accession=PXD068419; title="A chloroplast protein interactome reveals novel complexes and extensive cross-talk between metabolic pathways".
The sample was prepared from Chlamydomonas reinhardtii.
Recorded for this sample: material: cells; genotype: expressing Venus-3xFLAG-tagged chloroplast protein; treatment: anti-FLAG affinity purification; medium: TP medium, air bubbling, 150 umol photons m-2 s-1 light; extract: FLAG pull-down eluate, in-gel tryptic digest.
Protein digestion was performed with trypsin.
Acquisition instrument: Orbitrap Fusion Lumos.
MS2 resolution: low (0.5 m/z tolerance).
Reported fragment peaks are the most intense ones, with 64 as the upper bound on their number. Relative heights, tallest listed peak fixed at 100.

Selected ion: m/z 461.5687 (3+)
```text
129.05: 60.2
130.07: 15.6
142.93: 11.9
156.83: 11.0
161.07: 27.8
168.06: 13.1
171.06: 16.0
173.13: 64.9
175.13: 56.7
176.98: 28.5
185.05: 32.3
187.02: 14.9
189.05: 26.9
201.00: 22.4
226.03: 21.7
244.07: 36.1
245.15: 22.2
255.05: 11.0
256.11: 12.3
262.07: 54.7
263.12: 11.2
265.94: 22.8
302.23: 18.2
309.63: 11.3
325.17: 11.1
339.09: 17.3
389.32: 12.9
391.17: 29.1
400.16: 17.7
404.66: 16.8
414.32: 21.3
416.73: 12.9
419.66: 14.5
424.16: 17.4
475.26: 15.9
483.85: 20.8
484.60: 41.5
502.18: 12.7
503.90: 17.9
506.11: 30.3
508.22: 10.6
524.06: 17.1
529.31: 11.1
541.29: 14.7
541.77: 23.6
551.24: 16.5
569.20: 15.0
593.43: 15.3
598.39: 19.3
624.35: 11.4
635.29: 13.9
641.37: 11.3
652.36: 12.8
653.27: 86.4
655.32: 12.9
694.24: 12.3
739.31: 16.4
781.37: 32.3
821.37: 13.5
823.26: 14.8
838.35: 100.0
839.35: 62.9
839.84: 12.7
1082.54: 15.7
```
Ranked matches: {"TSLDKGKFDESR": 0.99}
PTMs: none; Bond coverage: 11 of 11; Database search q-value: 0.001; From protein: Uncharacterized protein (CHLRE_06g294950v5, A0A2K3DQI2); Taxon: Chlamydomonas reinhardtii
Interpreted peaks: a2 161.07, b2-H2O 171.06, y1 175.13, b2 189.05, y2 262.07, y3 391.17, y7(2+) 419.66, y8(2+) 483.85, y4 506.11, y9(2+) 541.29, y5-H2O 635.29, y11(2+) 641.37, y5 653.27, y6 781.37, y7-NH3 821.37, y7 838.35, y7 13C 839.35